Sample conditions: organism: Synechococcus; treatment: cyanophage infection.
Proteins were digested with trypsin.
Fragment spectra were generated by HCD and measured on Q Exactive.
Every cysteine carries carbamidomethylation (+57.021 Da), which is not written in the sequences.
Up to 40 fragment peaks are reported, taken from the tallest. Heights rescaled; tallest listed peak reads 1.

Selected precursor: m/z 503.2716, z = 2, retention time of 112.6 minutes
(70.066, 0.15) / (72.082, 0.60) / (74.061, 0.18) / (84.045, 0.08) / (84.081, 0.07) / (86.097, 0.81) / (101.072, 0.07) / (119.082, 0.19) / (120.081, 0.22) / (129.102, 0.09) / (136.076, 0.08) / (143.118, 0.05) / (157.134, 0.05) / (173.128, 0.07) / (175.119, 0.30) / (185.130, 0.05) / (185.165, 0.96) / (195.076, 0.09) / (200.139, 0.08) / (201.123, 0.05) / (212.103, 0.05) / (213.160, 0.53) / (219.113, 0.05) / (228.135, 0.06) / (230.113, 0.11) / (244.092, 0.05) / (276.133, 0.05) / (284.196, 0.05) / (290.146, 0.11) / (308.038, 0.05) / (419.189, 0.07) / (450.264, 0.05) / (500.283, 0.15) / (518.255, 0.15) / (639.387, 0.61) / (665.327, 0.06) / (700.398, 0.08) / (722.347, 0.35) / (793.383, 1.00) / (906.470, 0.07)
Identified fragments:
| m/z | ion |
|---|---|
| 175.119 | y1 |
| 290.146 | y2 |
| 419.189 | y3 |
| 518.255 | y4 |
| 665.327 | y5 |
| 722.347 | y6 |
| 793.383 | y7 |
| 906.470 | y8 |
| 213.160 | b2 |
| 284.196 | b3 |
| 185.165 | a2 |
| 157.134 | LA-CO internal |
| 185.130 | LA internal |
| 276.133 | AGF internal |
| 72.082 | Imm-V |
| 84.045 | Imm-E-H2O |
| 86.097 | Imm-L/I |
| 120.081 | Imm-F |
Sequences that fit:
1. VLAGFVEDR (0.99)
Theoretical neutral mass: 1004.5291 Da; Mass error: -0.4 ppm; Intensity explained: 69%; Bond coverage: 8 of 8; Precursor neutral mass: 1004.529 Da